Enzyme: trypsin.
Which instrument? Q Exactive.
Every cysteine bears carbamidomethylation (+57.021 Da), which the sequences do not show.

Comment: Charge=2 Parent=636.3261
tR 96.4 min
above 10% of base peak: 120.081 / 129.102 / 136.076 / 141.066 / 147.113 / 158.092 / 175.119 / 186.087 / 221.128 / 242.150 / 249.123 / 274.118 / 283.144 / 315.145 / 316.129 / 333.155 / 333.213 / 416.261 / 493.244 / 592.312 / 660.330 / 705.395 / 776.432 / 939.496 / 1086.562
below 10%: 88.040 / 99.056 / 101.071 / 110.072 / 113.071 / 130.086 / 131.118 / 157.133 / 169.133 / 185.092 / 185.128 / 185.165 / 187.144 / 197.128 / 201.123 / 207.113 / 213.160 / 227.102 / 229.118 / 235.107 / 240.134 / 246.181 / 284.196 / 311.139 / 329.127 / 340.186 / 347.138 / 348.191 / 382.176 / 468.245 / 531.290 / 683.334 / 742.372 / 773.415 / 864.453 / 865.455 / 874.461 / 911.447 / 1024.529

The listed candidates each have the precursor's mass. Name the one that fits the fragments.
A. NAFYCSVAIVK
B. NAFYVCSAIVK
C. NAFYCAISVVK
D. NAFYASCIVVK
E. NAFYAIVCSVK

E

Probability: 99%
Peak identities: 120.081 = imm. F, 129.102 = y1-H2O, 130.086 = y1-NH3, 136.076 = imm. Y, 147.113 = y1, 157.133 = int AI-CO, 158.092 = a2, 185.128 = int AI, 185.165 = int IV-CO, 186.087 = b2, 207.113 = int YA-CO, 213.160 = int IV, 235.107 = int YA, 246.181 = y2, 283.144 = int FY-CO, 284.196 = int AIV, 311.139 = int FY, 315.145 = b3-H2O, 316.129 = b3-NH3, 329.127 = int VCS-H2O, 333.155 = b3, 333.213 = y3, 347.138 = int VCS, 348.191 = int YAI, 382.176 = int AFY, 493.244 = y4, 592.312 = y5, 705.395 = y6, 776.432 = y7, 939.496 = y8, 1086.562 = y9
Further peaks fit a co-eluting peptide: IDKEGQALVAEKPELKPVVQQTLEDLQR (5+, m/z 635.75): 175.119 = y1, 229.118 = b2, 416.261 = y3, 531.290 = y4, 660.330 = y5, 742.372 = b7, 773.415 = y6, 874.461 = y7